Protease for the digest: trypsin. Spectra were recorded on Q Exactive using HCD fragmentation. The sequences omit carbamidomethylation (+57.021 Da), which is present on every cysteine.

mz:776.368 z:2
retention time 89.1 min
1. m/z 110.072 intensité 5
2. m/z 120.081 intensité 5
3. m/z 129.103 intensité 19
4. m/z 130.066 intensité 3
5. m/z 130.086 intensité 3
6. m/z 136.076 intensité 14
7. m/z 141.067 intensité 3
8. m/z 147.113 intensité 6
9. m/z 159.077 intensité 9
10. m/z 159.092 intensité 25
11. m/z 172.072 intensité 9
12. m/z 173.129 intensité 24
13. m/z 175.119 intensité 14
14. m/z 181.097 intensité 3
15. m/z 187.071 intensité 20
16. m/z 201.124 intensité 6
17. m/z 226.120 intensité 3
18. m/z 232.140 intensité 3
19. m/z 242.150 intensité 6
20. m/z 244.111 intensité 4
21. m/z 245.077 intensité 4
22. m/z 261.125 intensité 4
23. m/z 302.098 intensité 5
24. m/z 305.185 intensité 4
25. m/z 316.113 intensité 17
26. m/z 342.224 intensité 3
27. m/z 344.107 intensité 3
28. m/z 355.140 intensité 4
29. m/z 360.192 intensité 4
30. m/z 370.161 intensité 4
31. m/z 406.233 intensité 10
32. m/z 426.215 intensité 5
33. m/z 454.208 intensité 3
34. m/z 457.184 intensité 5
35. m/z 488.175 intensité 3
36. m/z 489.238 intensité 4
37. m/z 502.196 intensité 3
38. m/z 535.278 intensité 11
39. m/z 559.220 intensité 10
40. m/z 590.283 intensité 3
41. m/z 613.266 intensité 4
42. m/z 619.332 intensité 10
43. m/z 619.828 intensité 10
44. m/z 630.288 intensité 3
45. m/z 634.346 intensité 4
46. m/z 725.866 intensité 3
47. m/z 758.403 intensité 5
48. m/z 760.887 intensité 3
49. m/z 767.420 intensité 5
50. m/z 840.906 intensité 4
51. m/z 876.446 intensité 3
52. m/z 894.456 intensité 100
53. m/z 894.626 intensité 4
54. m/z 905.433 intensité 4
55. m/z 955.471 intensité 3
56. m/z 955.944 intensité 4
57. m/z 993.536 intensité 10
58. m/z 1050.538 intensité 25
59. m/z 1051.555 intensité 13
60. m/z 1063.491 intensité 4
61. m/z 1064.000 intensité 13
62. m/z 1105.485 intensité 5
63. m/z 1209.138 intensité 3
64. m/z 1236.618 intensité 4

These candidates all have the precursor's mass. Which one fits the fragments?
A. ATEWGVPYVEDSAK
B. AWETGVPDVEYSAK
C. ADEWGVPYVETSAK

ADEWGVPYVETSAK, labeled C. Count the b and y ions that match: 2 for A, 2 for B and 13 for C.

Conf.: almost certain, 99%
Labelled peaks: y8 at 894.46, y10 at 1050.54, imm(W) at 159.09, b2 at 187.07, y1-H2O at 129.10, b3 at 316.11, imm(Y) at 136.08, y5 at 535.28, b5 at 559.22, y4 at 406.23, y9 at 993.54, a2 at 159.08, y2-NH3 at 201.12, y1 at 147.11, internal-DE at 245.08, y6 at 634.35, y3 at 305.19, internal-PYVE at 489.24, internal-VPY at 360.19, internal-PY at 261.13, internal-WG at 244.11, y11 at 1236.62, y8-H2O at 876.45, y1-NH3 at 130.09, b4 at 502.20, internal-PYVET at 590.28